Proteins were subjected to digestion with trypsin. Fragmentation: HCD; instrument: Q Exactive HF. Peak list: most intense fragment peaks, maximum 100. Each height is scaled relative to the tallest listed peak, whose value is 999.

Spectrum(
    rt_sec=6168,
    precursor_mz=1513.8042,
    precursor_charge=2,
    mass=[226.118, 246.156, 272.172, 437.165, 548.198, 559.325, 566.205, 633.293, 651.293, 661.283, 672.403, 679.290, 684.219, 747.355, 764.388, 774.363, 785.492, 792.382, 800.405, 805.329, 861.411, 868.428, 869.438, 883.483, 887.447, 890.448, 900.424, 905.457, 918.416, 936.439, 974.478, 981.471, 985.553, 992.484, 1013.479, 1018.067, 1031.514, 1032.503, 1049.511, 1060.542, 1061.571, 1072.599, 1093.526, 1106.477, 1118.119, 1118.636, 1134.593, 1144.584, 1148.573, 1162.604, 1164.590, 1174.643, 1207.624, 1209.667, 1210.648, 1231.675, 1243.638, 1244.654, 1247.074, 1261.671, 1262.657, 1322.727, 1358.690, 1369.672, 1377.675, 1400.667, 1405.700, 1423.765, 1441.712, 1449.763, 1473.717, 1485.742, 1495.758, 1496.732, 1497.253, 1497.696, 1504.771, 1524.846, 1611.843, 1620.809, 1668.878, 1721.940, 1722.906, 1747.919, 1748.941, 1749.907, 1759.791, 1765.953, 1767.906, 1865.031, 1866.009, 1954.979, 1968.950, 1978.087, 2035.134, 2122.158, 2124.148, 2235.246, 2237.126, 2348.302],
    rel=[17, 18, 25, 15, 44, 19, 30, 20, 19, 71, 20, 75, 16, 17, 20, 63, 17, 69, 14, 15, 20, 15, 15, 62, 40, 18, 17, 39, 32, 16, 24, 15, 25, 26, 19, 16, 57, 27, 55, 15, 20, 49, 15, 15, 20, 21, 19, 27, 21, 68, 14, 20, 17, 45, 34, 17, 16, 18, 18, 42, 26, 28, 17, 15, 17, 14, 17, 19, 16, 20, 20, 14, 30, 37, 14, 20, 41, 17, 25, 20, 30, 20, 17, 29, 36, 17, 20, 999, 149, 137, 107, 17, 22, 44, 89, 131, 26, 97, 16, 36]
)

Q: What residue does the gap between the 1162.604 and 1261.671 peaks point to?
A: That is a gap of 99.067, so it matches valine (V) (residue mass 99.068).

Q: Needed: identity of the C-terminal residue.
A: Arginine, i.e. R.

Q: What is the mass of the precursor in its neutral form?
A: Neutral mass = 2 × (m/z − 1.00728) = 3025.594 Da.

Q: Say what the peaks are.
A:
  246.16 y(2)+
  437.17 internal SSFD
  548.20 b(5)-H2O+
  559.33 y(5)+
  566.21 b(5)+
  651.29 a(6)+
  661.28 b(6)-H2O+
  672.40 y(6)+
  679.29 b(6)+
  774.36 b(7)-H2O+
  785.49 y(7)+
  792.38 b(7)+
  883.48 y(17)++
  887.45 b(8)-H2O+
  905.46 b(8)+
  974.48 b(9)-H2O+
  985.55 y(9)+
  992.48 b(9)+
  1018.07 y(20)++
  1031.51 b(10)-H2O+
  1049.51 b(10)+
  1061.57 y(21)++
  1072.60 y(10)+
  1118.12 y(22)++
  1144.58 b(11)-H2O+
  1162.60 b(11)+
  1174.64 y(23)++
  1209.67 y(11)+
  1243.64 b(12)-H2O+
  1261.67 b(12)+
  1322.73 y(12)+
  1423.77 y(13)+
  1504.77 precursor-H2O++
  1524.85 y(14)+
  1611.84 y(15)+
  1668.88 y(16)+
  1747.92 y(17)-H2O+
  1748.94 y(17)-NH3+
  1765.95 y(17)+
  1865.03 y(18)+
  1954.98 b(19)+
  1978.09 y(19)+
  2035.13 y(20)+
  2122.16 y(21)+
  2235.25 y(22)+
  2348.30 y(23)+

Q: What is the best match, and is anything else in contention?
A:
* ESSFDIILSGLVPGSTTLHSAEILAEIAR (confidence 99%)

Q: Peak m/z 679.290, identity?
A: Peak at m/z 679.290, assigned b(6)+: the first 6 residues (ESSFDI), charge 1+.

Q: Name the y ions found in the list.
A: y2, y5, y6, y7, y9, y10, y11, y12, y13, y14, y15, y16, y17, y18, y19, y20, y21, y22 and y23.

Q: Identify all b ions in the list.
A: b5, b6, b7, b8, b9, b10, b11, b12 and b19.

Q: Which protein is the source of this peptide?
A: Anamorsin (CIAPIN1, Q6FI81), residues 57 to 85.